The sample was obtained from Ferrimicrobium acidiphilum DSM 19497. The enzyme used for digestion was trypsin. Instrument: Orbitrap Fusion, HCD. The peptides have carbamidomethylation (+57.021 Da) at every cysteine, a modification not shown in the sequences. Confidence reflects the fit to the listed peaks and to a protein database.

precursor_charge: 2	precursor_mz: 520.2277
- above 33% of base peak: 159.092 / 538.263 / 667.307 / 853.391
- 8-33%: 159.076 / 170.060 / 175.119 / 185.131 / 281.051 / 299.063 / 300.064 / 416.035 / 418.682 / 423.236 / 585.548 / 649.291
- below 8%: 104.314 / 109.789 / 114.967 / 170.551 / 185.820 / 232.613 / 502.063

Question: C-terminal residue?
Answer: Arginine [R].

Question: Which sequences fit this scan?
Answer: DAWEDTFR
Reliability: 99%

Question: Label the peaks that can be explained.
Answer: {"a2": 159.076, "imm. W": 159.092, "y1": 175.119, "y6-NH3²⁺": 418.682, "y3": 423.236, "y4": 538.263, "y5-H2O": 649.291, "y5": 667.307, "y6": 853.391}

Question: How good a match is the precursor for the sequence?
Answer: Error in ppm: +0.2 (calculated m/z 520.2276).

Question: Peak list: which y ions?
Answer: y1, y3, y4, y5 and y6.

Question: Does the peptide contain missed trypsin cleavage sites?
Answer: Zero.

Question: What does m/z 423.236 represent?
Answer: The peak at m/z 423.236 comes from y3, that is, the last 3 residues (TFR), charge 1+.